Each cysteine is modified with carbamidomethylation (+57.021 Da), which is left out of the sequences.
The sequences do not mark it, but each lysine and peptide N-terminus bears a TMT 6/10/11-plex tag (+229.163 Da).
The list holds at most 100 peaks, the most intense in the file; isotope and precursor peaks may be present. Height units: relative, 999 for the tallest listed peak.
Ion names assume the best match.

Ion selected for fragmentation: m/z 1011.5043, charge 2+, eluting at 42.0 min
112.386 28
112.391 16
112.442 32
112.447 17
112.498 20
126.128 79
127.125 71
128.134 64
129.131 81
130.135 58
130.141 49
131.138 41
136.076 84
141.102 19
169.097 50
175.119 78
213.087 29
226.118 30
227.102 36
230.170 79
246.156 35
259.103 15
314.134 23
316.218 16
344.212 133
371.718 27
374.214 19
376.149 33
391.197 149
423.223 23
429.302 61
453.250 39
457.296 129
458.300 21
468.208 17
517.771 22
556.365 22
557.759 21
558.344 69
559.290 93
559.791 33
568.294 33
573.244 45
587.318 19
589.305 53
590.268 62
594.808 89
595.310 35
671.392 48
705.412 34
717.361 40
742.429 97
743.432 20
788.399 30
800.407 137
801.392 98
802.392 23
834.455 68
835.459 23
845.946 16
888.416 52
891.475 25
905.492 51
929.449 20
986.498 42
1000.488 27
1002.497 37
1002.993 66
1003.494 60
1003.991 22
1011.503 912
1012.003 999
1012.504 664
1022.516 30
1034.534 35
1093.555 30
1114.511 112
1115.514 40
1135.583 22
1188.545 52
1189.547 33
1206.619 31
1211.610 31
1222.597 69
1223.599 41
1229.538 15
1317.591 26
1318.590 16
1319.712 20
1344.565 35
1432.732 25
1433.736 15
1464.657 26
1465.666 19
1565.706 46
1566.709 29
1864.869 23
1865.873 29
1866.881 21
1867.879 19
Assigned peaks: 175.119 (y1 +R), 246.156 (y2 +A), 590.268 (y5 +PSC), 800.407 (y7 +PL), 929.449 (y8 +E), 1000.488 (y9 +A), 1188.545 (y11 +GM), 1317.591 (y12 +E), 1464.657 (y13 +F), 1565.706 (y14 +T), 344.212 (b1 +N), 457.296 (b2 +I), 558.344 (b3 +T), 705.412 (b4 +F), 834.455 (b5 +E), 891.475 (b6 +G), 1022.516 (b7 +M), 1093.555 (b8 +A), 1222.597 (b9 +E), 1432.732 (b11 +PL), 573.244 (y5-17), 557.759 (y10-17^2), 316.218 (a1), 429.302 (a2), 1002.497 (p-18^2), 1002.993 (p-17^2), 1011.503 (p^2), 227.102 (int. EP), 230.170 (whole tag), 126.128 (reporter ion), 127.125 (reporter ion), 128.134 (reporter ion), 129.131 (reporter ion), 130.135 (reporter ion), 130.141 (reporter ion), 131.138 (reporter ion), 458.300 (b2 isotope), 835.459 (b5 isotope), 1003.494 (p-17^2 isotope), 1003.991 (p-17^2 2nd isotope), 1012.003 (p^2 isotope), 1012.504 (p^2 2nd isotope), 1189.547 (y11 isotope), 1223.599 (b9 isotope), 1318.590 (y12 isotope), 1433.736 (b11 isotope), 1465.666 (y13 isotope), 1566.709 (y14 isotope)
Best hit: NITFEGMAEPLPSCAR [99%]
PTMs: only the fixed ones
Elemental formula: C84[13C]4H141N22[15N]O27S2
Calculated monoisotopic mass: 2020.9913 Da
Precursor mass error: +1.3 ppm
Taxon: Oceanidesulfovibrio marinus
Neutral mass: 2020.994 Da
Order not fixed by the main ion series: P10-L11, P12-C14
Further peaks fit a co-eluting peptide: AGVVDAYETALSGNIDDPESPDSQQAR/3 at m/z 1012.15, with 374.214 (y3), 556.365 (b4), 589.305 (y5), 671.392 (b5), 742.429 (b6), 888.416 (y8), 905.492 (b7), 1034.534 (b8), 1114.511 (y10), 1135.583 (b9), 1206.619 (b10), 1229.538 (y11), 1344.565 (y12)

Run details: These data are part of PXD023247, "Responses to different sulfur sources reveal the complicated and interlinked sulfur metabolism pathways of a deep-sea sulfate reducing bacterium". Material from Oceanidesulfovibrio marinus was analysed. Sample details: run type: fraction series; strain: CS1; material: cells. Peptides were produced with trypsin as the protease. Fragmentation: HCD; instrument: Q Exactive Plus.